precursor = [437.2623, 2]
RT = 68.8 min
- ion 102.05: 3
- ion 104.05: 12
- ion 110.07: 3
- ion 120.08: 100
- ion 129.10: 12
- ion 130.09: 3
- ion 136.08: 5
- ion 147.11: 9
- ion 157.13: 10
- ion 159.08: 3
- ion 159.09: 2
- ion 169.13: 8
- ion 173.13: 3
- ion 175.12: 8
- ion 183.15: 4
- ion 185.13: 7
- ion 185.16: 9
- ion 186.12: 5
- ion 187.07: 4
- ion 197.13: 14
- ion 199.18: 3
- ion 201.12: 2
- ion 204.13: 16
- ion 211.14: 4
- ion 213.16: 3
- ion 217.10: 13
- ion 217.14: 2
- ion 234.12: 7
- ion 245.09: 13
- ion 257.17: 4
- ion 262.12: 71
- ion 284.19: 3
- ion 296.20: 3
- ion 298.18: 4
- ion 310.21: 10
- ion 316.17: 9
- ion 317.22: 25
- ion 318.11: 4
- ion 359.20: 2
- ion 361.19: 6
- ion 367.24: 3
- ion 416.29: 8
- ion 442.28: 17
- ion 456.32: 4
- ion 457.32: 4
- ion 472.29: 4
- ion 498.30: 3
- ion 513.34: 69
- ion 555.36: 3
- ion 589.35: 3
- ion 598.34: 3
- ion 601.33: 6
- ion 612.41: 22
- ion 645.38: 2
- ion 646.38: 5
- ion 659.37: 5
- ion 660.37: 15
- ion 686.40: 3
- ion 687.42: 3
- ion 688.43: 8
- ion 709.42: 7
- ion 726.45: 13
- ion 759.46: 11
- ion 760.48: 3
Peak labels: y1 +K 147.11, y2 +G 204.13, y3 +L 317.22, y4 +V 416.29, y5 +P 513.34, y5++ 257.17, y6 +V 612.41, y7 +N 726.45, b2 +FN 262.12, b3 +V 361.19, y1-H2O 129.10, y1-NH3 130.09, y2-H2O 186.12, y7-NH3 709.42, b2-NH3 245.09, a2 234.12, internal-VP-CO 169.13, internal-VL-CO 185.16, internal-VP 197.13, internal-VL 213.16, internal-VPV 296.20, internal-PVL 310.21, internal-PVLG 367.24, imm. F 120.08
Best candidate: FNVPVLGK
Assignment confidence: 99%
Also possible: none
Molecular formula: C42H68N10O10
Matched intensity: 67%
Bond coverage: 7 of 7
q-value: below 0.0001
Order not fixed by the main ion series: none

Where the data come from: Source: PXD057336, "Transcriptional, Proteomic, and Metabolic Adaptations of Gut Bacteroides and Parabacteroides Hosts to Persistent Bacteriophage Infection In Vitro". Cleavage enzyme: trypsin. The instrument in this experiment was Orbitrap Exploris 480; ions were fragmented by HCD.